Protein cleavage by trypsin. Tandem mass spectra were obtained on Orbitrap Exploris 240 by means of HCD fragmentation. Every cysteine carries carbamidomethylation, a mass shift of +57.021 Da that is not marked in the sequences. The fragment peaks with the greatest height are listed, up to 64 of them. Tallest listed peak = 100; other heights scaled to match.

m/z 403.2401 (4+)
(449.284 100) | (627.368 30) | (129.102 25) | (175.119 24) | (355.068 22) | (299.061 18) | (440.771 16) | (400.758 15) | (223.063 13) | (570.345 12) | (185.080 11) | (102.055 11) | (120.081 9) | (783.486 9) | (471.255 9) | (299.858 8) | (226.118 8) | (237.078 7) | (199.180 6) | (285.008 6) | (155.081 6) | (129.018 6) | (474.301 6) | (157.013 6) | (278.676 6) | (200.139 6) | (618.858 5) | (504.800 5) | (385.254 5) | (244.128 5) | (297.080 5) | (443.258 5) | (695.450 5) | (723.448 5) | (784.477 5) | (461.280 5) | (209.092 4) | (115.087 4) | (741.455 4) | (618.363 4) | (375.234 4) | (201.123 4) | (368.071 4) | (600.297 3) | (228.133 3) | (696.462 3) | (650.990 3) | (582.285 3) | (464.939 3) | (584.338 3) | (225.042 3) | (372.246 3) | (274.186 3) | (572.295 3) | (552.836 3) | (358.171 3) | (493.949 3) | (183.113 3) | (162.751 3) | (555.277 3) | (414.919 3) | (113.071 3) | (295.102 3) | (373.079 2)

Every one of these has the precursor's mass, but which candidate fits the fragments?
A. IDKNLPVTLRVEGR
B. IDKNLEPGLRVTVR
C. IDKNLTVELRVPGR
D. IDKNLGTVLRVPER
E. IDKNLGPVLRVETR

Answer: B

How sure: 0.99
Annotation:
102.055  immonium E
155.081  PG internal
175.119  y1
200.139  NL-CO internal
201.123  a2
228.133  NL internal
244.128  DK internal
274.186  y2
299.858  y8+++
358.171  DKN internal
372.246  y6++
375.234  y3
400.758  y7++
440.771  y8-NH3++
443.258  a4
449.284  y8++
461.280  y12+++
471.255  b4
474.301  y4
504.800  y9-H2O++
570.345  y10++
584.338  b5
618.363  b11++
618.858  y11-NH3++
627.368  y11++
783.486  y7-NH3